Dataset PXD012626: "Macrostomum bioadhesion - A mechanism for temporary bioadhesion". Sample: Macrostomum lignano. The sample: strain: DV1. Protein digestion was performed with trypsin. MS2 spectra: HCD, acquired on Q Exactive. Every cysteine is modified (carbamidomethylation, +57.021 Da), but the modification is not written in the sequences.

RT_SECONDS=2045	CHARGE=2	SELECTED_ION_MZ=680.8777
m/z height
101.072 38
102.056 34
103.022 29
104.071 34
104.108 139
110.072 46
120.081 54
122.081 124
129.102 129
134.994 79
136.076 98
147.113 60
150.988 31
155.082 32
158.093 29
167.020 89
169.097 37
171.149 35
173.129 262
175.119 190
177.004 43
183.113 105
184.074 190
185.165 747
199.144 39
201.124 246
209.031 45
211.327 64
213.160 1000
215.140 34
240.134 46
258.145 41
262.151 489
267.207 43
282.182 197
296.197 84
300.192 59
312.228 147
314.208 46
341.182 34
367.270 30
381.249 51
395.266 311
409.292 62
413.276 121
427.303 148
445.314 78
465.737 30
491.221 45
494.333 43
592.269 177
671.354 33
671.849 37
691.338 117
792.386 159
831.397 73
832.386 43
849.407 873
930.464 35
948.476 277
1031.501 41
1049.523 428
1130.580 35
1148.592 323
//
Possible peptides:
1. IVVTVGTVTNDSR - confident, 99%
PTMs: none | Molecular formula: C57H101N17O21 | Monoisotopic mass: 1359.7358 Da | Error: +3.7 ppm | Backbone bonds with an ion: 10 of 12 | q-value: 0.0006 | Order not shown by the fragments: I1-V2, N10-D11
Annotated peaks:
213.16	b_2
849.41	y_8
185.17	a_2
262.15	y_2
1049.52	y_10
1148.59	y_11
395.27	b_4-H2O
948.48	y_9
173.13	int. VT-CO
201.12	int. VT
282.18	int. VVT-H2O
175.12	y_1
592.27	y_5
792.39	y_7
312.23	b_3
413.28	b_4
691.34	y_6
183.11	int. VT-H2O
831.40	y_8-H2O
300.19	int. VVT
240.13	int. TVG-H2O
491.22	y_4
832.39	y_8-NH3
494.33	b_5-H2O
258.15	int. TVG
199.14	int. VV
930.46	y_9-H2O
171.15	int. VV-CO
1130.58	y_11-H2O
465.74	y_9-H2O^2
158.09	y_1-NH3